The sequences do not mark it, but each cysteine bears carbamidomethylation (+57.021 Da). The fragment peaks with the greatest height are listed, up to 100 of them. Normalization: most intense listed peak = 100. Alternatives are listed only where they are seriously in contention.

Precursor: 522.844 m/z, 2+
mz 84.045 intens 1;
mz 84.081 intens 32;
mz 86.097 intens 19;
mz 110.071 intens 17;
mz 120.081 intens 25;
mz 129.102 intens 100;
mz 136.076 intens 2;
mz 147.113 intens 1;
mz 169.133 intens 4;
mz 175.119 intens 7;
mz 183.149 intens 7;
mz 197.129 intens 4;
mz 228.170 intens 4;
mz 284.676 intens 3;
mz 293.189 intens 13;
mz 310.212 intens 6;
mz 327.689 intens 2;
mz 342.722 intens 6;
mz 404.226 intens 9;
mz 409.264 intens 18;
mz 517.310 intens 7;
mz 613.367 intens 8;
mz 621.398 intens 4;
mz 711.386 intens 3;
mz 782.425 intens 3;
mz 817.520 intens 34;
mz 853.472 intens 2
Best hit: KVPVILFTK (high, 90%)
Mods: none | Molecular formula: C52H89N11O11 | Intensity explained: 72% | Backbone bonds with an ion: 3 of 8 | Species: Pseudomonas putida | Neutral mass: 1043.673 Da
Peak identities: 147.113 = y1, 621.398 = y5, 817.520 = y7, 409.264 = y7(2+), 228.170 = b2, 129.102 = y1-H2O, 310.212 = internal PVI, 84.081 = K-NH3 immonium, 86.097 = L/I immonium, 120.081 = F immonium

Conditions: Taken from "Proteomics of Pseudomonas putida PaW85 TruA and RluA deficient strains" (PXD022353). The sample was sourced from Pseudomonas putida KT2440. Conditions of this sample: strain: PaW85 (KT2440 isogenic); material: whole cells; genotype: truA deletion; medium: M9 glucose + casamino acids; time: mid-log phase. Digested with trypsin. Instrument | LTQ Orbitrap XL.